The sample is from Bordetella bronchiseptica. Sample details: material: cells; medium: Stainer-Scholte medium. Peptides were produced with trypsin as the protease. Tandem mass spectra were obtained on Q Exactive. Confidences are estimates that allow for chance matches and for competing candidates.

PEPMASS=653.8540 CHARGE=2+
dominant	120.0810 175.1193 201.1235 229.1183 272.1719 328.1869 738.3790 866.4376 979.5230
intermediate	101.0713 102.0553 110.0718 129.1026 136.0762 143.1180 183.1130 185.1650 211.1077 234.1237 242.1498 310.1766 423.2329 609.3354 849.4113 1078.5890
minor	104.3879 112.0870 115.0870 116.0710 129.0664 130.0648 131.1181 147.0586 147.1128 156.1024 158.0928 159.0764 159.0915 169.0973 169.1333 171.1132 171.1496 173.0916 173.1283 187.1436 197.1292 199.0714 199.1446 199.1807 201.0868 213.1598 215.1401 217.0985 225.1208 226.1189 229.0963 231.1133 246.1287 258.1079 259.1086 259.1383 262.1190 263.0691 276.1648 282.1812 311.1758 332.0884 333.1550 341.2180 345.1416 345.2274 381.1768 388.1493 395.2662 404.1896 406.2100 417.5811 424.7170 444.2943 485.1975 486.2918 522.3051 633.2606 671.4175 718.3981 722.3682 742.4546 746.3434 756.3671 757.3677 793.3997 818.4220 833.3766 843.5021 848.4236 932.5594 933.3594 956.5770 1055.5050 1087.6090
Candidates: {"EVVIQESVFTR": "99%"}
Elemental formula: C58H95N15O19 | Monoisotopic mass: 1305.6929 Da | Error: +0.4 ppm | Backbone bonds with an ion: 9 of 10 | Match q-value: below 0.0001 | Species: Bordetella bronchiseptica | Measured neutral mass: 1305.693 Da | Residues the ladder does not order: E1-V2
What each peak is: 201.1235 [a_2], 229.1183 [b_2], 866.4376 [y_7], 979.5230 [y_8], 738.3790 [y_6], 175.1193 [y_1], 120.0810 [imm(F)], 328.1869 [b_3], 185.1650 [int VI-CO], 1078.5890 [y_9], 609.3354 [y_5], 849.4113 [y_7-NH3], 211.1077 [b_2-H2O], 102.0553 [a_1], 242.1498 [int IQ], 423.2329 [y_3], 310.1766 [b_3-H2O], 101.0713 [imm(Q)], 158.0928 [y_1-NH3], 213.1598 [int VI], 522.3051 [y_4], 276.1648 [y_2], 848.4236 [y_7-H2O], 406.2100 [y_3-NH3], 112.0870 [imm(R-NH3)], 171.1496 [int VV-CO], 258.1079 [int QE], 424.7170 [y_7-H2O^2], 259.1383 [y_2-NH3], 199.1446 [int VV], 341.2180 [int VIQ], 345.1416 [int QES]